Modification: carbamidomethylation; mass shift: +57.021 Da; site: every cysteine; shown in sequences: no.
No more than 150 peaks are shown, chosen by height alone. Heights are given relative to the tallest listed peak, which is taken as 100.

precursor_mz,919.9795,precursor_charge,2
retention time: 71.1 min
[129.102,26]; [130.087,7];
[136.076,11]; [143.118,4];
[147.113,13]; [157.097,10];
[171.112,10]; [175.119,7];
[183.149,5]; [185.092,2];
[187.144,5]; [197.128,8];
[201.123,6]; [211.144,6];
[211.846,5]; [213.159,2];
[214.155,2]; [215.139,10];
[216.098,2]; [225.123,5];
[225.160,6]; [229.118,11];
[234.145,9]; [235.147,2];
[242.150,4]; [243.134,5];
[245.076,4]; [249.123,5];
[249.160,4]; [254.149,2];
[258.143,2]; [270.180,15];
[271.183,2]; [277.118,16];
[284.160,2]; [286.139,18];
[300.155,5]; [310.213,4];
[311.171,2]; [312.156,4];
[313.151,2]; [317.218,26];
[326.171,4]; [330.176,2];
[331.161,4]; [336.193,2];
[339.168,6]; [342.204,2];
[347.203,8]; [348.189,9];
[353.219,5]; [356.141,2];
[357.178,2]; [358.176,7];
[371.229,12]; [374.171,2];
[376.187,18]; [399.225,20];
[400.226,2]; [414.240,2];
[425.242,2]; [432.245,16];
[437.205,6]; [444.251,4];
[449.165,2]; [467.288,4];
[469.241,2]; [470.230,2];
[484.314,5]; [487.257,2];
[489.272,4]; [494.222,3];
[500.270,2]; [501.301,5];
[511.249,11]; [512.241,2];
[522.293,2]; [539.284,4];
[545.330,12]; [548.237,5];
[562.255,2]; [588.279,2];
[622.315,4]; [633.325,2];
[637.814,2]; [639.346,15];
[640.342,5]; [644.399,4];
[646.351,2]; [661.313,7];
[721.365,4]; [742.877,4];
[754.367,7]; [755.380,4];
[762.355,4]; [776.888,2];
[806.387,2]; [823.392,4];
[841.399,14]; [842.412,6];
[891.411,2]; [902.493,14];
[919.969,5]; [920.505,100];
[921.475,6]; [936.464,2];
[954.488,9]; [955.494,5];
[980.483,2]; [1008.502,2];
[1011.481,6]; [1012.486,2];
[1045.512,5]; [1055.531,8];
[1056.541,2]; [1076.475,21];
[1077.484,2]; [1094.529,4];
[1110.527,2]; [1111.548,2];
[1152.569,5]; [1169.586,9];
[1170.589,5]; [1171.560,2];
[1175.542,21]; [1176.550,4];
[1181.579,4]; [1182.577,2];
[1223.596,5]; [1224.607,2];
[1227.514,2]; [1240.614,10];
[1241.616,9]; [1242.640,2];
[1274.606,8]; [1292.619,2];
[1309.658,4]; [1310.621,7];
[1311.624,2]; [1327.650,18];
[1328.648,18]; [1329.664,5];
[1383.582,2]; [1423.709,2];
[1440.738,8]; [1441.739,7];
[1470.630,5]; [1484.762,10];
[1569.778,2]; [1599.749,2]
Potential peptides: {"LGVELSANTLSDKYNSK": "99%"}
Modifications: none
Calculated mass: 1837.9422 Da
Intensity explained: 38%
Backbone bonds with an ion: 15 of 16
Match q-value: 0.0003
Fragment ions: y1-H2O 129.10, y1-NH3 130.09, imm(Y) 136.08, a2 143.12, y1 147.11, b2 171.11, y2 234.15, y2 M+1 235.15, b3 270.18, b3 M+1 271.18, int(GVE) 286.14, y3-H2O 330.18, y3-NH3 331.16, int(VEL) 342.20, y3 348.19, a4 371.23, b4 399.23, b4 M+1 400.23, y8-NH3++ 469.24, y4-NH3 494.22, y4 511.25, y5-NH3 622.32, y5 639.35, y6 754.37, y14-NH3++ 776.89, y7-H2O 823.39, y7 841.40, y8-H2O 936.46, y8 954.49, y8 M+1 955.49, y9 1055.53, y9 M+1 1056.54, y10-NH3 1152.57, y10 1169.59, y10 M+1 1170.59, y11-NH3 1223.60, y11-NH3 M+1 1224.61, y11 1240.61, y11 M+1 1241.62, y12-H2O 1309.66, y12-NH3 1310.62, y12-NH3 M+1 1311.62, y12 1327.65, y12 M+1 1328.65, y13-NH3 1423.71, y13 1440.74, y13 M+1 1441.74, y14 1569.78

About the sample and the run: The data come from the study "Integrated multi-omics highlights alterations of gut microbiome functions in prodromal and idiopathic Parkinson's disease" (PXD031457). Experimental condition: organism: human gut metagenome; material: feces. The digest was prepared with trypsin. Instrument for these spectra: Q Exactive HF.